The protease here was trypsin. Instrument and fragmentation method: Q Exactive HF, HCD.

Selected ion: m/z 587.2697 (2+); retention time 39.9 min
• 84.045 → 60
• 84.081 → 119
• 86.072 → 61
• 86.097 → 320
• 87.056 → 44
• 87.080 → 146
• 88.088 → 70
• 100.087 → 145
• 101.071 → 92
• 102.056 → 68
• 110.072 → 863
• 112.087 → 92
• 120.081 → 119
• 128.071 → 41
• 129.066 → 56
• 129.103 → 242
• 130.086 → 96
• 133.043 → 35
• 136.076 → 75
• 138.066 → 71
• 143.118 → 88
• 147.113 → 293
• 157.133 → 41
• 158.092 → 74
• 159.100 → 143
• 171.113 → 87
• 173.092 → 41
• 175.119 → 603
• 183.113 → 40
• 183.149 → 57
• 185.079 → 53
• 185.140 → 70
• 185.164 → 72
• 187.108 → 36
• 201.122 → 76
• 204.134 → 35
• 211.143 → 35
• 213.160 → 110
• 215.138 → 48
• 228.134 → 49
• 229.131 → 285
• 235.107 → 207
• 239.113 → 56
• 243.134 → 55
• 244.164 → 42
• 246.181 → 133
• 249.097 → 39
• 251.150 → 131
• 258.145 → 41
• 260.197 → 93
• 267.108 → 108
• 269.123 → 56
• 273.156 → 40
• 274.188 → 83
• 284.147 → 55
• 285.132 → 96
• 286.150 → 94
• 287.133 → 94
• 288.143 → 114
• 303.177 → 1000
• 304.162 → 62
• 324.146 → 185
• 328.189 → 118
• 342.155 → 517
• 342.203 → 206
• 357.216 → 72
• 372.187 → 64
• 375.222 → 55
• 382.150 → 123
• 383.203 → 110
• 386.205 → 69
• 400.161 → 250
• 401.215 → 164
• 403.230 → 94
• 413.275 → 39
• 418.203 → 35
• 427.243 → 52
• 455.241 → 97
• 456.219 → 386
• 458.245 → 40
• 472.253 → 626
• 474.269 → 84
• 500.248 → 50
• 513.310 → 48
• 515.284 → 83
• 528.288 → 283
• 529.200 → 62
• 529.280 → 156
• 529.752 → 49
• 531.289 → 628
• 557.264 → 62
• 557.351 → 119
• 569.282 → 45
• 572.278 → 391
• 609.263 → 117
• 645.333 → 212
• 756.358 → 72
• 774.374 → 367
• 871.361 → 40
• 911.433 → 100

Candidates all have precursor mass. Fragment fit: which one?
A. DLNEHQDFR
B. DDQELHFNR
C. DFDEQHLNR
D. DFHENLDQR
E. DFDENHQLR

Option: D; peptide: DFHENLDQR. Matches (b and y ions) = 3 for A, 2 for B, 4 for C, 12 for D and 4 for E.

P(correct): 99%
Ions assigned: {"y2": 303.177, "imm H": 110.072, "y4": 531.289, "y1": 175.119, "y7++": 456.219, "y6": 774.374, "imm L/I": 86.097, "b3": 400.161, "y5": 645.333, "a2": 235.107, "b3-H2O": 382.150, "imm F": 120.081, "y7": 911.433, "y2-NH3": 286.150, "imm R-NH3": 112.087, "imm Q": 101.071, "y1-NH3": 158.092, "y6-H2O": 756.358, "imm E": 102.056, "b4": 529.200, "imm E-H2O": 84.045, "y8++": 529.752, "imm N": 87.056, "b7": 871.361, "y3": 418.203}